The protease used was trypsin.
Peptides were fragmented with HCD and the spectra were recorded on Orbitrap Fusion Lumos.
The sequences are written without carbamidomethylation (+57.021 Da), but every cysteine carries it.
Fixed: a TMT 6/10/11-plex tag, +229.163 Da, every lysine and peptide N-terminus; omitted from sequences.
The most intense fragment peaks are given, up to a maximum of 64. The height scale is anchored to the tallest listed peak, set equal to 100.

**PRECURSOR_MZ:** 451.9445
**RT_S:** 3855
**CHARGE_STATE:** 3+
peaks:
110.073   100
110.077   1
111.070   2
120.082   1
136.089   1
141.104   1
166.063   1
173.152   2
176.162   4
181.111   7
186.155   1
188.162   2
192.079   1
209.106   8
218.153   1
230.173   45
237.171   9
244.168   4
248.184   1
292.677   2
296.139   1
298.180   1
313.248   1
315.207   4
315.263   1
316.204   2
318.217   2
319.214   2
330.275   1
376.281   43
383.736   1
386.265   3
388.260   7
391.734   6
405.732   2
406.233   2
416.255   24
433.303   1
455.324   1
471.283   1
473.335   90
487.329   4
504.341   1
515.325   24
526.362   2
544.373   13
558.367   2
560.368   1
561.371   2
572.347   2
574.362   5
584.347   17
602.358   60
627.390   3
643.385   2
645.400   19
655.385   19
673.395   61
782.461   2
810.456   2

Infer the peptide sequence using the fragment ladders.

The precursor appears at m/z 451.9445 with charge 3+; its neutral mass is 1352.812 Da.

From the C-terminus, the y series, with water plus one proton (19.018) as its origin:
y1 376.281: +357.263 = K(+229.16)
y2 473.335: +97.054 = P
y3 544.373: +71.038 = A
End of the y ladder to MH+: 809.45 = an unresolved gap

b series | from N-terminus | start H+ (1.007):
b1 416.255: +415.248 = W with the terminal +229.16
b2 515.325: +99.070 = V
b3 602.358: +87.033 = S
b4 673.395: +71.037 = A
b5 810.456: +137.061 = H
Final b -> MH+ less water: 525.35 = an unresolved gap

The peptide that matches is WVSAHAPK, with a calculated mass of 1352.797 Da.

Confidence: 99%
Matched peaks: {"110.073": "imm H", "181.111": "internal-AH-CO", "209.106": "internal-AH", "230.173": "tag ion", "237.171": "y2++", "296.139": "internal-SAH", "376.281": "y1+", "388.260": "a1+", "405.732": "b5++", "416.255": "b1+", "455.324": "y2-H2O+", "473.335": "y2+", "487.329": "a2+", "515.325": "b2+", "526.362": "y3-H2O+", "544.373": "y3+", "574.362": "a3+", "584.347": "b3-H2O+", "602.358": "b3+", "645.400": "a4+", "655.385": "b4-H2O+", "673.395": "b4+", "782.461": "a5+", "810.456": "b5+"}